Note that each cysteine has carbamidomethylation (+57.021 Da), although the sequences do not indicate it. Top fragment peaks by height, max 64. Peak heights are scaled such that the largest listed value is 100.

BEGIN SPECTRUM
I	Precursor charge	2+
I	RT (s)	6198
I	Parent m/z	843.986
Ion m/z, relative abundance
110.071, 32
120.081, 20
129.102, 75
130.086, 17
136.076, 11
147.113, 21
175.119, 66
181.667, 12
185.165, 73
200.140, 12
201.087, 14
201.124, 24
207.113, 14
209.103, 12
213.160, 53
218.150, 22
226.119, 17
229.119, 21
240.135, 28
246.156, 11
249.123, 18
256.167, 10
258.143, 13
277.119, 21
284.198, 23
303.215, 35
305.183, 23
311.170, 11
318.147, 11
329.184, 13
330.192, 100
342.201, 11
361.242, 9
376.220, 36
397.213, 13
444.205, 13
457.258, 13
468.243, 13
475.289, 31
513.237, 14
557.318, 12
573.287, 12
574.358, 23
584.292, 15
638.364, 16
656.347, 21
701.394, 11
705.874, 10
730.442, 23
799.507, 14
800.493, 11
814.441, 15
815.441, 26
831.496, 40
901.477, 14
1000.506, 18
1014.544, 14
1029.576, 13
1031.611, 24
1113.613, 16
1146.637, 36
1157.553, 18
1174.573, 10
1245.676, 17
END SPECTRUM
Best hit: LVAEKDSITGVVVASAK
Conf.: firm, 99%
Mods: none
Elemental formula: C74H131N19O25
Theoretical neutral mass: 1685.9564 Da
Cleavages seen: 13 of 16
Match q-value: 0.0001
Species: Mycobacterium tuberculosis
Residues whose order the peaks leave open: L1-V2, E4-K5, S7-I8
Assigned peaks:
mz,ion
129.10,y1-H2O+
130.09,y1-NH3+
147.11,y1+
185.17,a2+
200.14,y2-H2O+
201.12,y2-NH3+
213.16,b2+
218.15,y2+
240.14,int(TGV-H2O)
256.17,int(GVV)
258.14,int(TGV)
284.20,b3+
305.18,y3+
311.17,int(AEK-H2O)
329.18,int(AEK)
376.22,y4+
475.29,y5+
557.32,b11++
574.36,y6+
730.44,y8+
831.50,y9+
1014.54,b10+
1031.61,y11+
1113.61,b11+
1146.64,y12+

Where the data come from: The material is from Mycobacterium tuberculosis H37Rv. For digestion, trypsin was used. Analysis was carried out on Orbitrap Eclipse.